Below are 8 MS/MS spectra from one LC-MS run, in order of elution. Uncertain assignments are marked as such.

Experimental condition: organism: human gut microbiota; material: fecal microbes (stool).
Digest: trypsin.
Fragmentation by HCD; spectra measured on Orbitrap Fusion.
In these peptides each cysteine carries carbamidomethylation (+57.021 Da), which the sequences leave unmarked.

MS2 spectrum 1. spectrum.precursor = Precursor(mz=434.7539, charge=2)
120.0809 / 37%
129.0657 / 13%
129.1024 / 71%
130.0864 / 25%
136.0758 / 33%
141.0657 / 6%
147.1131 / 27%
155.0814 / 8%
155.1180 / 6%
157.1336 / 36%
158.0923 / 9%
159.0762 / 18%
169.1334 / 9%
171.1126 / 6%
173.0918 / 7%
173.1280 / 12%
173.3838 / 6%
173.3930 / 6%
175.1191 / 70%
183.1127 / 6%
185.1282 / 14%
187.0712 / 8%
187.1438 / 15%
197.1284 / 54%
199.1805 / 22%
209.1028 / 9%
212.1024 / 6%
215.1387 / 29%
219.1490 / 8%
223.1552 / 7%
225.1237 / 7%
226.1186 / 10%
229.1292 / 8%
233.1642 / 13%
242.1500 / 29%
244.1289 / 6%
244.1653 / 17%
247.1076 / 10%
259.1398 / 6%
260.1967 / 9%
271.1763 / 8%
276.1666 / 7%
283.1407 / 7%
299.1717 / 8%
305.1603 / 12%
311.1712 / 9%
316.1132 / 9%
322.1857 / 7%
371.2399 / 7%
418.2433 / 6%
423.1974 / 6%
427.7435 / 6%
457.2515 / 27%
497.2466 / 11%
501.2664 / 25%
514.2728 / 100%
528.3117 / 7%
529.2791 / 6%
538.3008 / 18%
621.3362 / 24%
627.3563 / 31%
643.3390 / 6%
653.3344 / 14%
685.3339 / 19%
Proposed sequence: GALIGPGGAR (0.80)
Fragment ions: 129.0657 b2, 158.0923 y1-NH3, 175.1191 y1, 212.1024 GPG internal, 229.1292 y5++, 242.1500 b3, 283.1407 PGGA internal, 457.2515 y5, 497.2466 y6-NH3, 514.2728 y6, 627.3563 y7

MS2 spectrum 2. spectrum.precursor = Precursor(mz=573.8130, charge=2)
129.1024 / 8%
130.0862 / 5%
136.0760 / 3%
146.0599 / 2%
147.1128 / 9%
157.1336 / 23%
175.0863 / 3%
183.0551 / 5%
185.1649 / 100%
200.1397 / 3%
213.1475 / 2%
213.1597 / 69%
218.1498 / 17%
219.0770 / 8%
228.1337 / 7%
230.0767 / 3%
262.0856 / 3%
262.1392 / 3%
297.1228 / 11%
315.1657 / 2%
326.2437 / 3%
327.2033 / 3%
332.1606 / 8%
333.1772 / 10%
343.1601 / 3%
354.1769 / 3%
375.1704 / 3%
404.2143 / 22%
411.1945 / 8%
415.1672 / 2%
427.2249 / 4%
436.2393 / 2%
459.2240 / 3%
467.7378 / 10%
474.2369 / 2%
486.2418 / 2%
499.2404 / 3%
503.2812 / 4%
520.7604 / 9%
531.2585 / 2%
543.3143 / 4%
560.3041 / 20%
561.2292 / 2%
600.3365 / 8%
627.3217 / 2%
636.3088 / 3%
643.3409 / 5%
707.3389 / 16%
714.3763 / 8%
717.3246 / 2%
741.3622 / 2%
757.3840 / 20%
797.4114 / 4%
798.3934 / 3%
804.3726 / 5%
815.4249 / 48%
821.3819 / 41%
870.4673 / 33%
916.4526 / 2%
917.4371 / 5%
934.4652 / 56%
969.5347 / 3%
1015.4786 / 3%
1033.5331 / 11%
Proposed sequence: IVINM(ox)GVGEAK (0.99)
Fragment ions: 129.1024 y1-H2O, 130.0862 y1-NH3, 147.1128 y1, 185.1649 a2, 200.1397 y2-H2O, 213.1597 b2, 218.1498 y2, 228.1337 IN internal, 262.0856 NM(ox) internal, 326.2437 b3, 327.2033 VIN internal, 343.1601 GVGE internal, 354.1769 y7++, 375.1704 INM(ox) internal, 404.2143 y4, 411.1945 y8++, 459.2240 y9-NH3++, 467.7378 y9++, 474.2369 VINM(ox) internal, 503.2812 y5, 560.3041 y6, 627.3217 b6-NH3, 643.3409 y7-CH4SO, 707.3389 y7, 757.3840 y8-CH4SO, 821.3819 y8, 870.4673 y9-CH4SO, 916.4526 y9-H2O, 917.4371 y9-NH3, 934.4652 y9, 969.5347 y10-CH4SO, 1033.5331 y10

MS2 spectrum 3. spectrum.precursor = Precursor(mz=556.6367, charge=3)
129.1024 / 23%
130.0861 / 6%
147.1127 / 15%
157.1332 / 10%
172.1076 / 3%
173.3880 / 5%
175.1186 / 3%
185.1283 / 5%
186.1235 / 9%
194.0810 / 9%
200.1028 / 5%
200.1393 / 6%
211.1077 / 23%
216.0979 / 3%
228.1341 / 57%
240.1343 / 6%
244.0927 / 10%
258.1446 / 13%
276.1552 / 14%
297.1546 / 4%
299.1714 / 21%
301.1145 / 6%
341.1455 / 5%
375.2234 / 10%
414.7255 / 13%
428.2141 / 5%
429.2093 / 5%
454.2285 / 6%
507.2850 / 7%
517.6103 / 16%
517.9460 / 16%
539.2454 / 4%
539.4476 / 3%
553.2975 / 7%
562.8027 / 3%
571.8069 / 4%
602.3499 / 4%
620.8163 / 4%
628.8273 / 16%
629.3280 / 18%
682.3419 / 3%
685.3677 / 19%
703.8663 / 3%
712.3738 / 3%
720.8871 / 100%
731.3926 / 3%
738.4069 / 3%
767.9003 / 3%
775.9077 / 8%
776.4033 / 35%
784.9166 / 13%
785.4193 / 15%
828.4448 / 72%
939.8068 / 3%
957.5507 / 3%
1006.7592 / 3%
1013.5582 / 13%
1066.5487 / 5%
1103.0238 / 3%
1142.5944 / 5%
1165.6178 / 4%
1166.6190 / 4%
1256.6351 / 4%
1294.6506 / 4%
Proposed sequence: VQALNEGKPENIVEK (0.99)
Fragment ions: 129.1024 y1-H2O, 130.0861 y1-NH3, 147.1127 y1, 157.1332 AL-CO internal, 172.1076 QA-CO internal, 185.1283 AL internal, 186.1235 GK internal, 200.1028 QA internal, 200.1393 a2, 211.1077 b2-NH3, 216.0979 NE-CO internal, 228.1341 b2, 244.0927 NE internal, 258.1446 y2-H2O, 276.1552 y2, 299.1714 b3, 301.1145 NEG internal, 341.1455 PEN internal, 375.2234 y3, 414.7255 y7++, 428.2141 ALNE internal, 429.2093 NEGK internal, 454.2285 PENI internal, 507.2850 y9++, 553.2975 PENIV internal, 562.8027 y10-H2O++, 571.8069 y10++, 602.3499 y5, 628.8273 y11++, 629.3280 y11++ M+1, 682.3419 PENIVE internal, 685.3677 y12++, 720.8871 y13++, 731.3926 y6, 775.9077 y14-H2O++, 776.4033 y14-NH3++, 784.9166 y14++, 785.4193 y14++ M+1, 828.4448 y7, 1013.5582 y9, 1066.5487 b10, 1142.5944 y10, 1256.6351 y11

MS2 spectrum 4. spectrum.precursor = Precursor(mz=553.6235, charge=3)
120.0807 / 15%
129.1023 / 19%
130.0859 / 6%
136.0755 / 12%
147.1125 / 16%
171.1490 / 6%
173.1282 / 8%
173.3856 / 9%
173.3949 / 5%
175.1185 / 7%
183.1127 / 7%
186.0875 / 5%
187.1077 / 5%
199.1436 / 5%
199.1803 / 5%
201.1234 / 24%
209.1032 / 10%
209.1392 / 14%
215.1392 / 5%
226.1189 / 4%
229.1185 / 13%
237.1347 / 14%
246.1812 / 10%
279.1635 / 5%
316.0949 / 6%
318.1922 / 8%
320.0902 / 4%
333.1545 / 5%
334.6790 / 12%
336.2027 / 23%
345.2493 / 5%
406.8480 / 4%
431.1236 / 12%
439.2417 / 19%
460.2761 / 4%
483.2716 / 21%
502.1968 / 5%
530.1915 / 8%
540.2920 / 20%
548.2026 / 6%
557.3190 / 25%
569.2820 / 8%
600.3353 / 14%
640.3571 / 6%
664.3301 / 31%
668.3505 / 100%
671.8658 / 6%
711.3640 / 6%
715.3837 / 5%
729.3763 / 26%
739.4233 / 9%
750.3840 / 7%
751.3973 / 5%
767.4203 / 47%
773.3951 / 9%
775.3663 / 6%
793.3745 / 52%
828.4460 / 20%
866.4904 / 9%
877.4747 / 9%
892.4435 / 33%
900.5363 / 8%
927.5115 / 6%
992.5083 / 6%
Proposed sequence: HVVFGQVVEGM(ox)DVVK (0.99)
Fragment ions: 120.0807 immonium F, 129.1023 y1-H2O, 130.0859 y1-NH3, 147.1125 y1, 171.1490 VV-CO internal, 173.1282 y3++, 186.0875 GQ internal, 199.1436 VV internal, 201.1234 VE-CO internal, 209.1392 a2, 229.1185 VE internal, 237.1347 b2, 246.1812 y2, 318.1922 b3-H2O, 320.0902 GM(ox)D internal, 333.1545 FGQ internal, 334.6790 b6++, 336.2027 b3, 345.2493 y3, 460.2761 y4, 483.2716 b4, 540.2920 b5, 600.3353 y6-CH4SO, 640.3571 a6, 664.3301 y6, 668.3505 b6, 729.3763 y7-CH4SO, 739.4233 a7, 767.4203 b7, 775.3663 y7-H2O, 793.3745 y7, 828.4460 y8-CH4SO, 866.4904 b8, 892.4435 y8, 927.5115 y9-CH4SO

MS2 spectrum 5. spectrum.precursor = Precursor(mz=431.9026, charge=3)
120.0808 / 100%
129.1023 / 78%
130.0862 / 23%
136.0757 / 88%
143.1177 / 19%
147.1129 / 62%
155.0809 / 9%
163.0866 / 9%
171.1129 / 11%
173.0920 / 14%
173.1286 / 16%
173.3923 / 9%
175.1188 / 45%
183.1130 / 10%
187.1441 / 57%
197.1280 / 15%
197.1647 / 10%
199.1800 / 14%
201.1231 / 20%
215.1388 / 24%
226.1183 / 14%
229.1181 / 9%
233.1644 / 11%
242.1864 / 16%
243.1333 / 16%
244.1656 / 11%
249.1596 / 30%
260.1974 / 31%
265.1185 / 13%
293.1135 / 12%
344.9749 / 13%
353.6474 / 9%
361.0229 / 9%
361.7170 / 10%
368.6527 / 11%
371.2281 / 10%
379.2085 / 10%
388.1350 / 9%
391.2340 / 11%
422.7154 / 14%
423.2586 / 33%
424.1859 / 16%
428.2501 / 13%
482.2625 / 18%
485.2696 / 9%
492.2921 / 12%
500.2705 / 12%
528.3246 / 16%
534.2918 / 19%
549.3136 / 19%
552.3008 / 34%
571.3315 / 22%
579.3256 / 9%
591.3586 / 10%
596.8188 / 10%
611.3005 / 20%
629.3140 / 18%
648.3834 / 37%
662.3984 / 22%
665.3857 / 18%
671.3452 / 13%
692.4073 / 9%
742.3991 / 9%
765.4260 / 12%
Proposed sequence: KLEEELEYLK (0.99)
Fragment ions: 129.1023 y1-H2O, 130.0862 y1-NH3, 136.0757 immonium Y, 147.1129 y1, 242.1864 b2, 260.1974 y2, 371.2281 b3, 388.1350 EEE internal, 423.2586 y3, 482.2625 b4-H2O, 500.2705 b4, 534.2918 y4-H2O, 552.3008 y4, 611.3005 b5-H2O, 629.3140 b5, 665.3857 y5, 742.3991 b6

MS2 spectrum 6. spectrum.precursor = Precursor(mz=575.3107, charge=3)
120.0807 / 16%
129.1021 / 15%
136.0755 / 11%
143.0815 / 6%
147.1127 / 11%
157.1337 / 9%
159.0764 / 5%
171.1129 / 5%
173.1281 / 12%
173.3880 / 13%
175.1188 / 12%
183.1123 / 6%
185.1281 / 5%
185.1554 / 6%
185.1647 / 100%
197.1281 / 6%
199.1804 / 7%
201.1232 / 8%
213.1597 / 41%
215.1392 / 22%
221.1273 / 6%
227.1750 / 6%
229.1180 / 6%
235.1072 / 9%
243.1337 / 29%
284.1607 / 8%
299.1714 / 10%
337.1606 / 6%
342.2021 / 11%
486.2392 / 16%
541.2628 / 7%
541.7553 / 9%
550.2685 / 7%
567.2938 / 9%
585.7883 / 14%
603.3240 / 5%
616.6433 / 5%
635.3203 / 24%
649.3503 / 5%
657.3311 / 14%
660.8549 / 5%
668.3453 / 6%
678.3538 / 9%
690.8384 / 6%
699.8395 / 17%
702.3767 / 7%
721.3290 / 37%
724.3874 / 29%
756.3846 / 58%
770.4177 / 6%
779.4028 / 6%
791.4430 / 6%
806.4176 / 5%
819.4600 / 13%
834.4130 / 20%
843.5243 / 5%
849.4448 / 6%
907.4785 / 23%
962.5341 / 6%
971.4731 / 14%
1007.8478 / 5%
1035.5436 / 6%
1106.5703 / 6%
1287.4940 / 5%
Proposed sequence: LVLEVAQHLGENM(ox)VR (0.99)
Fragment ions: 171.1129 VA internal, 175.1188 y1, 185.1647 a2, 201.1232 EV-CO internal, 213.1597 b2, 215.1392 LE-CO internal, 229.1180 EV internal, 243.1337 LE internal, 299.1714 VAQ internal, 337.1606 AQH internal, 342.2021 VLE internal, 486.2392 y8++, 541.2628 y9-H2O++, 541.7553 y9-NH3++, 550.2685 y9++, 585.7883 y10++, 603.3240 y11-CH4SO++, 635.3203 y11++, 657.3311 y6-CH4SO, 690.8384 y12-H2O++, 699.8395 y12++, 721.3290 y6, 724.3874 y13-CH4SO++, 756.3846 y13++, 770.4177 y7-CH4SO, 834.4130 y7, 907.4785 y8-CH4SO, 971.4731 y8, 1106.5703 y10-CH4SO

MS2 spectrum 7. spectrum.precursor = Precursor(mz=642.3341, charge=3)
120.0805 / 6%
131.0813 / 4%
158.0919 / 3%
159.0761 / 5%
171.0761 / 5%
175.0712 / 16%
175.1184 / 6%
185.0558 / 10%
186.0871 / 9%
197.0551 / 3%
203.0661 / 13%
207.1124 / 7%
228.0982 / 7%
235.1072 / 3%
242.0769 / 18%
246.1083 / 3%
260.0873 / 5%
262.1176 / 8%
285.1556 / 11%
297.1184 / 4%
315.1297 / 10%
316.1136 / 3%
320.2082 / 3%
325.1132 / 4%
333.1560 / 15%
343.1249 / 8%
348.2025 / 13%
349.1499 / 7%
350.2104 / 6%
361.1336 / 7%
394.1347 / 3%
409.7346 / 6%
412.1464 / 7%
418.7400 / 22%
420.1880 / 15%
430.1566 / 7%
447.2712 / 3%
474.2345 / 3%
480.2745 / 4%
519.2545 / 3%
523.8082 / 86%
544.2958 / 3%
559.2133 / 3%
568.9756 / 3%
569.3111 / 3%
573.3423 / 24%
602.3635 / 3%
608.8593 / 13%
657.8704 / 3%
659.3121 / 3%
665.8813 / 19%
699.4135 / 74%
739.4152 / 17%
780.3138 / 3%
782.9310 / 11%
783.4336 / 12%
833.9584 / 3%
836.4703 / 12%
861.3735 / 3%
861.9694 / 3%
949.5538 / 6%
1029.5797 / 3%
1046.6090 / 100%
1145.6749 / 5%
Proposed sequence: DSGTSFNAVPLHPNTVLR (0.99)
Fragment ions: 120.0805 immonium F, 131.0813 GT-CO internal, 158.0919 y1-NH3, 159.0761 GT internal, 175.0712 a2, 175.1184 y1, 185.0558 b2-H2O, 186.0871 NA internal, 203.0661 b2, 207.1124 SF-CO internal, 228.0982 SGT-H2O internal, 235.1072 SF internal, 242.0769 b3-H2O, 246.1083 SGT internal, 260.0873 b3, 262.1176 FN internal, 285.1556 NAV internal, 333.1560 FNA internal, 343.1249 b4-H2O, 348.2025 PLH internal, 349.1499 SFN internal, 350.2104 y6++, 361.1336 b4, 409.7346 y7-H2O++, 418.7400 y7++, 420.1880 SFNA internal, 430.1566 b5-H2O, 447.2712 VPLH internal, 523.8082 y9++, 573.3423 y10++, 602.3635 y5, 608.8593 y11++, 665.8813 y12++, 699.4135 y6, 739.4152 y13++, 780.3138 b8, 782.9310 y14++, 783.4336 y14++ M+1, 836.4703 y7, 861.3735 b9-H2O, 861.9694 y16++, 949.5538 y8, 1029.5797 y9-NH3, 1046.6090 y9, 1145.6749 y10

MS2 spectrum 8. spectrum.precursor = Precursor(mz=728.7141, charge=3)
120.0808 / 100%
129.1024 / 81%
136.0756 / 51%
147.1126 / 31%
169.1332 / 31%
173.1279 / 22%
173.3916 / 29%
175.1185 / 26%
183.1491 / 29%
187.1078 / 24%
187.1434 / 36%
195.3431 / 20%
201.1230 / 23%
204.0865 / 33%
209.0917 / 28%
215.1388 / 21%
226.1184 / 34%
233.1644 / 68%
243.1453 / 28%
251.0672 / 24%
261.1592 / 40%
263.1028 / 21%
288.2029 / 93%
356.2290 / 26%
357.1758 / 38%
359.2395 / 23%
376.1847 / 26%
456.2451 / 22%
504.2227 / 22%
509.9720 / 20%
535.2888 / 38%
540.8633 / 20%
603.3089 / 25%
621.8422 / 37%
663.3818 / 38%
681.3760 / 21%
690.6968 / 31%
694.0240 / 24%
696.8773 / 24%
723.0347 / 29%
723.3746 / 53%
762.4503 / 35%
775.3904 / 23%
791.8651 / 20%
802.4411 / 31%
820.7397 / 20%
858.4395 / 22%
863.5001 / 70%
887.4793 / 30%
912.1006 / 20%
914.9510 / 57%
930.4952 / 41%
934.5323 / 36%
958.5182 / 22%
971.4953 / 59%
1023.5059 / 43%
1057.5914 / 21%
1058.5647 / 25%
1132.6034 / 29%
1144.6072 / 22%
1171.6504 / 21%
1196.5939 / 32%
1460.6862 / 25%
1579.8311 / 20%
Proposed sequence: NKLNDLEDALQQAKEDLAR (0.99)
Fragment ions: 175.1185 y1, 226.1184 b2-NH3, 243.1453 b2, 356.2290 b3, 359.2395 y3, 456.2451 LNDL internal, 603.3089 y5, 621.8422 y11++, 690.6968 y18+++, 723.0347 precursor-NH3+++, 723.3746 precursor-NH3+++ M+1, 802.4411 y7, 914.9510 y16++, 930.4952 y8, 971.4953 y17++, 1058.5647 y9, 1171.6504 y10